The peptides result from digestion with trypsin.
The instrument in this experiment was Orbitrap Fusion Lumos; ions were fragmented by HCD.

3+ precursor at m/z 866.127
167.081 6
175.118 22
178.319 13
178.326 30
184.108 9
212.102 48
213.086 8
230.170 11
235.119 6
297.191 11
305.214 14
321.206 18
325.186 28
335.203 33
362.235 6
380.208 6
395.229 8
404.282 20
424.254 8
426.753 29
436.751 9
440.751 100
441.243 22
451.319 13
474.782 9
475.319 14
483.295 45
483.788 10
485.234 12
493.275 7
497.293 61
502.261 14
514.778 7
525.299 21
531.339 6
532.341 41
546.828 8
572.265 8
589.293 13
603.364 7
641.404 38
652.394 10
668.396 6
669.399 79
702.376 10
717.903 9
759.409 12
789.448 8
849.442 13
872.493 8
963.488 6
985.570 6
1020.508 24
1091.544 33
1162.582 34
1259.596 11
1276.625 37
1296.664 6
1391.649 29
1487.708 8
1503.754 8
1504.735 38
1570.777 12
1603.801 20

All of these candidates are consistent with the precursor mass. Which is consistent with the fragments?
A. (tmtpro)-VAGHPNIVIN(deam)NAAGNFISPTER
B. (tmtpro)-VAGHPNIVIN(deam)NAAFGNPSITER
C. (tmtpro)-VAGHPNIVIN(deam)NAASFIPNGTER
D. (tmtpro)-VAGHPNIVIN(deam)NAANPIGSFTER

Option A, (tmtpro)-VAGHPNIVIN(deam)NAAGNFISPTER.

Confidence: 0.98
Peak annotations: 175.118 (y1) | 184.108 (PN-CO internal) | 212.102 (PN internal) | 235.119 (HP internal) | 305.214 (intact tag) | 325.186 (PNI internal) | 335.203 (b4 2+) | 404.282 (b1) | 424.254 (PNIV internal) | 440.751 (b6 2+) | 475.319 (b2) | 485.234 (y4-NH3) | 497.293 (b7 2+) | 502.261 (y4) | 532.341 (b3) | 546.828 (b8 2+) | 572.265 (y5-NH3) | 589.293 (y5) | 603.364 (b9 2+) | 641.404 (a4) | 669.399 (b4) | 702.376 (y6) | 717.903 (b11 2+) | 849.442 (y7) | 963.488 (y8) | 1020.508 (y9) | 1091.544 (y10) | 1162.582 (y11) | 1259.596 (y12-NH3) | 1276.625 (y12) | 1391.649 (y13) | 1487.708 (y14-NH3) | 1504.735 (y14) | 1603.801 (y15)